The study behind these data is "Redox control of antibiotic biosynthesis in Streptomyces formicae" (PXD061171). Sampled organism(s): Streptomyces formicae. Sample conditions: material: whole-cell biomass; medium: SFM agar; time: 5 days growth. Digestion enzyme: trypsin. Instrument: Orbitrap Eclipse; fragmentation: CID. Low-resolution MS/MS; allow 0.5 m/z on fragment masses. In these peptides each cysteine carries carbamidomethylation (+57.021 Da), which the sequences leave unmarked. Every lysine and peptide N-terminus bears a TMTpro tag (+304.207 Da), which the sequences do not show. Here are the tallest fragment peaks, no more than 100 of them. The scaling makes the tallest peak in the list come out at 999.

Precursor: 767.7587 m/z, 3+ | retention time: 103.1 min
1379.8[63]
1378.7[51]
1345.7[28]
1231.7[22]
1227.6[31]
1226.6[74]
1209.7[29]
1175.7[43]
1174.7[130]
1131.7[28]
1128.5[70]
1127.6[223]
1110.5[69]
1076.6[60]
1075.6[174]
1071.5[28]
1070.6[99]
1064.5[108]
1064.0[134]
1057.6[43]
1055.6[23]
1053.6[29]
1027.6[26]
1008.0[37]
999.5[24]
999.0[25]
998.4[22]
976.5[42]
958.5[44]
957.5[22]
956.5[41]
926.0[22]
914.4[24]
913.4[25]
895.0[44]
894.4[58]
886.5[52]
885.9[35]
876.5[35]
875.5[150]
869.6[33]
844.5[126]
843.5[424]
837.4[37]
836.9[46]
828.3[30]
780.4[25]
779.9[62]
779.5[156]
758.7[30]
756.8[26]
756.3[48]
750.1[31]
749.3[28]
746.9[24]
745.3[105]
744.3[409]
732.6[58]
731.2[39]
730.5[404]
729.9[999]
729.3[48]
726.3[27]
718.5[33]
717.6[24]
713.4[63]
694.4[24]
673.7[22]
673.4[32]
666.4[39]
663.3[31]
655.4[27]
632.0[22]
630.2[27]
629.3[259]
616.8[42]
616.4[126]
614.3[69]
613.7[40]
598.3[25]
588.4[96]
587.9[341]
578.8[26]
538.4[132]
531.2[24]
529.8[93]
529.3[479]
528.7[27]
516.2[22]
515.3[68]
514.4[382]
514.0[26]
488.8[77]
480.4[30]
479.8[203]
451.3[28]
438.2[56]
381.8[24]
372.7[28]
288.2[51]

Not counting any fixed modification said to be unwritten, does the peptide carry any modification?
No, none to report.

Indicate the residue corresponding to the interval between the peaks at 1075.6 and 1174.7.
A difference of 99.1 is observed; it matches valine (V), residue mass 99.1.

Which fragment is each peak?
288.2 y2
514.4 y4
629.3 y5
744.3 y6
843.5 y7
956.5 y8
1070.6 y9
1127.6 y10
1226.6 y11
875.5 b6
976.5 b7
1075.6 b8
538.4 b8 2+
1174.7 b9
587.9 b9 2+
1231.7 b10
616.4 b10 2+
729.9 b12 2+
779.5 b13 2+
1064.0 b18 2+
958.5 b7-H2O
515.3 y4 13C
630.2 y5 13C
745.3 y6 13C
844.5 y7 13C
876.5 b6 13C
957.5 y8 13C
1071.5 y9 13C
1076.6 b8 13C
1128.5 y10 13C
1175.7 b9 13C
1227.6 y11 13C

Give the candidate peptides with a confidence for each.
AGETVITVVGNLVDDPELR (confidence 99%)

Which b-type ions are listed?
b6, b7, b8, b9, b10, b12, b13 and b18.

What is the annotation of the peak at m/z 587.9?
m/z 587.9 represents b9 2+, namely the first 9 residues (AGETVITVV), charge 2+.

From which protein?
Single-stranded DNA-binding protein (KY5_4036c, A0A291QC54), residues 2 to 20; it is shared, with other genes numbering 1.

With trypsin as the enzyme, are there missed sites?
It has none.